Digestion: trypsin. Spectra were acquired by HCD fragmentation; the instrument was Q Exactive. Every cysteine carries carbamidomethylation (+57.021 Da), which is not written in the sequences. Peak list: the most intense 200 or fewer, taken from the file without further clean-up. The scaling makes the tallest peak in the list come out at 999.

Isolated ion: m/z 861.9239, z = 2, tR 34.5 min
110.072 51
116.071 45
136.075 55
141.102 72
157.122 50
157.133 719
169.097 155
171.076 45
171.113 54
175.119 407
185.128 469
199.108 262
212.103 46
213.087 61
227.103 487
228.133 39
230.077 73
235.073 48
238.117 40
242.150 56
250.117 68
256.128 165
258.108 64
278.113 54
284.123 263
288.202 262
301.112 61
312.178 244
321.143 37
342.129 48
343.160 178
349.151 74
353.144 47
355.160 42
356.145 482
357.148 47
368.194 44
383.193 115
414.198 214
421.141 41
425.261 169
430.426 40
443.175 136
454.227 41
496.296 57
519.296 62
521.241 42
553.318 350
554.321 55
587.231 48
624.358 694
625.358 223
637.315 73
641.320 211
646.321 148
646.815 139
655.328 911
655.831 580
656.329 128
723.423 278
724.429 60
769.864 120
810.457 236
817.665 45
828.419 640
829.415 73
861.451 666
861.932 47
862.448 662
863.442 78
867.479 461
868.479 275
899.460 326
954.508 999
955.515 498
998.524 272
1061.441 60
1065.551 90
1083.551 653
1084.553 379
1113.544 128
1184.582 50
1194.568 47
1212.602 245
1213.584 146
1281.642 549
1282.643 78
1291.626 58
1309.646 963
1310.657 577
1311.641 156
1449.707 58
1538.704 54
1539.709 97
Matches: {"ALGGDPEESGSVAGALHR": "99%"}
PTMs: none
Mass error: -0.0 ppm
Intensity explained: 67%
Cleavages seen: 15 of 17
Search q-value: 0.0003
Order not shown by the fragments: A1-L2, G4-D5
Peak annotations: 110.072: immonium H; 157.133: a(2); 171.113: int(LG); 175.119: y(1); 185.128: b(2); 199.108: int(PE-CO); 213.087: int(DP); 227.103: int(PE); 228.133: int(LGG); 230.077: int(GGD); 242.150: b(3); 312.178: y(2); 342.129: int(DPE); 343.160: int(LGGD); 356.145: int(PEE); 357.148: int(PEE) iso1; 414.198: b(5); 425.261: y(3); 443.175: int(PEES); 496.296: y(4); 553.318: y(5); 554.321: y(5) iso1; 587.231: int(PEESGS); 624.358: y(6); 625.358: y(6) iso1; 646.321: y(13)-H2O^2+; 655.328: y(13)^2+; 655.831: y(13)^2+ iso1; 656.329: y(13)^2+ iso2; 723.423: y(7); 724.429: y(7) iso1; 769.864: y(16)^2+; 810.457: y(8); 867.479: y(9); 868.479: y(9) iso1; 954.508: y(10); 955.515: y(10) iso1; 1065.551: y(11)-H2O; 1083.551: y(11); 1084.553: y(11) iso1; 1212.602: y(12); 1291.626: y(13)-H2O; 1309.646: y(13); 1310.657: y(13) iso1; 1538.704: y(16); 1539.709: y(16) iso1